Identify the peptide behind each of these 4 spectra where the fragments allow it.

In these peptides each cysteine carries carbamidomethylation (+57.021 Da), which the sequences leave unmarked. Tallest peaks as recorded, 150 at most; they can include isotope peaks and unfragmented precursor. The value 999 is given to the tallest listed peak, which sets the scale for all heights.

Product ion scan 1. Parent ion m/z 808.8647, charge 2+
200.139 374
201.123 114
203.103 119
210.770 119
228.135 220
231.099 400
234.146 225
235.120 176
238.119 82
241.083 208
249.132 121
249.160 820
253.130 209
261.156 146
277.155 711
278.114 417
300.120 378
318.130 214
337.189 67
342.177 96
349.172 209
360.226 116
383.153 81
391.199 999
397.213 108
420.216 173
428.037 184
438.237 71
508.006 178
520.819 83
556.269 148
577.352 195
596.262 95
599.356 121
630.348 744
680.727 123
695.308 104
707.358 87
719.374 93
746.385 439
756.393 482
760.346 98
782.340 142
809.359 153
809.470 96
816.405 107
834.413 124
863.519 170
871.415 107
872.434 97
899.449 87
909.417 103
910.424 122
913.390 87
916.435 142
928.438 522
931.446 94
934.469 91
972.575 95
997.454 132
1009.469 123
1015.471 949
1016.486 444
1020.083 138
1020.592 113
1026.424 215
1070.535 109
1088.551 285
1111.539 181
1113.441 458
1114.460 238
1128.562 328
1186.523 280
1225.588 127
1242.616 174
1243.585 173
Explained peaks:
a2+ 203.103
b2+ 231.099
y3+ 261.156
b3-H2O+ 300.120
b3+ 318.130
y4+ 360.226
y8+ 746.385
y10+ 934.469
y12-H3PO4+ 1088.551
y12+ 1186.523
Call: TESIT(ph)ATSPASMVGGK, 60%; TESITATS(ph)PASMVGGK, 25%
The fragments leave the site open.

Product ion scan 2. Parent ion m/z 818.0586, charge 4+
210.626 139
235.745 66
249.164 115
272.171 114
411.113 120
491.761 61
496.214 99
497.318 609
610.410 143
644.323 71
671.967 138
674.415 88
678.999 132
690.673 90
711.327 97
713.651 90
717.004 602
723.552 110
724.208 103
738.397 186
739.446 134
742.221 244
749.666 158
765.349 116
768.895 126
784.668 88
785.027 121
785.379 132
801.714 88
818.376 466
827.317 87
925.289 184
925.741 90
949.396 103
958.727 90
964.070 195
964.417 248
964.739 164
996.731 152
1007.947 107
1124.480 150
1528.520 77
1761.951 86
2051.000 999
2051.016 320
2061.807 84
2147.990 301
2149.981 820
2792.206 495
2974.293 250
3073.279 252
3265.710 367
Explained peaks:
y4++ 249.164
y2+ 272.171
y8++ 491.761
y4+ 497.318
y5+ 610.410
y6+ 739.446
y18+++ 749.666
b8-H3PO4+ 925.289
Call: IS(ph)DSES(ph)EDPPRHQAS(ph)DS(ph)ENEELPKPR, 20%; IS(ph)DS(ph)ESEDPPRHQAS(ph)DS(ph)ENEELPKPR, 20%; ISDS(ph)ES(ph)EDPPRHQAS(ph)DS(ph)ENEELPKPR, 15%
The fragments leave the site open.

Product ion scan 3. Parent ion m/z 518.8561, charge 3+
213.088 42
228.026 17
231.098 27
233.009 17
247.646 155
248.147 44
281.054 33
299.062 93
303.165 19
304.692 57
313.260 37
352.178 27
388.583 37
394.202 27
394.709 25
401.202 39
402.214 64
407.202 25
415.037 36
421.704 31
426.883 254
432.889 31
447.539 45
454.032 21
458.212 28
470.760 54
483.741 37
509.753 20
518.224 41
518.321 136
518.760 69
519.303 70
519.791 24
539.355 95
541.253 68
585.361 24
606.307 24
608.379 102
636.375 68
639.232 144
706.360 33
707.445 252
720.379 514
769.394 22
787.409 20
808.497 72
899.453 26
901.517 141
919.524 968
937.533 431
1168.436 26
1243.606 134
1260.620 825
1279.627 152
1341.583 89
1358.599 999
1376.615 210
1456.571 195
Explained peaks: none made
Call: no reliable match

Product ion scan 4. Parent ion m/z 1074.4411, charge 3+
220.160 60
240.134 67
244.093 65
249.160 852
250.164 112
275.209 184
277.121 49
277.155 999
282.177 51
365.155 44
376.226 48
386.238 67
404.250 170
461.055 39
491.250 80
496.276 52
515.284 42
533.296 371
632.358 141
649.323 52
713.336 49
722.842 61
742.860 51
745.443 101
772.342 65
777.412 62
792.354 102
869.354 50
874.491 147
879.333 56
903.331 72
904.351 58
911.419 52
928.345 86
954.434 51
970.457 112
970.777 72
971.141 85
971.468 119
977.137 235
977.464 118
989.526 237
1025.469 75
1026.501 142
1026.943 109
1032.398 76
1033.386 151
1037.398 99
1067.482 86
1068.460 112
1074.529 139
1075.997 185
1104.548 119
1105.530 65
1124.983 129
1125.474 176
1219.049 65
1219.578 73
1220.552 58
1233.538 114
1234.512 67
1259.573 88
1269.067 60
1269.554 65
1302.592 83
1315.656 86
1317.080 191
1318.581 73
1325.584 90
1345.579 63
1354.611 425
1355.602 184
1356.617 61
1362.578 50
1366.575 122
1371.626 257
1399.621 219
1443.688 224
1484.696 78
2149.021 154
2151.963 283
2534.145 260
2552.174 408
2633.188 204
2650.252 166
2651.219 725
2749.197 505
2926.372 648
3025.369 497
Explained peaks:
a2+ 249.160
a2+ M+1 250.164
y2+ 275.209
b2+ 277.155
b3+ 376.226
y3-H2O+ 386.238
y3+ 404.250
b4+ 491.250
y4-H2O+ 515.284
y4+ 533.296
y5+ 632.358
b6+ 649.323
y6+ 745.443
b7+ 777.412
y7+ 874.491
y8+ 989.526
precursor-H2O+++ 1068.460
y9+ 1104.548
y11-H3PO4+ 1302.592
b14-H3PO4+ 1443.688
Call: YLVDGTKPNAGS(ph)EEIS(ph)S(ph)EDDELVEEKK, 90%; YLVDGT(ph)KPNAGSEEIS(ph)S(ph)EDDELVEEKK, 5%
The fragments leave the site open.

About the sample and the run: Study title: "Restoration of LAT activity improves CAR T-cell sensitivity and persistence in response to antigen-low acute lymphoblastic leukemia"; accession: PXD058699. organism=Homo sapiens. The study asks why CD22BBz CAR T-cells respond poorly to antigen-low leukemia, using SILAC phosphoproteomics. CD22BBz CAR Jurkat cells were co-incubated for 15 minutes with NALM6 cells expressing wild-type or low CD22. Heavy and light CAR-Jurkat cells were mixed per replicate, with label-flip in two of four replicates. The proteins underwent trypsin digestion. Spectra were acquired on Q Exactive HF-X. Note that fragments of known charge are reported as if singly charged.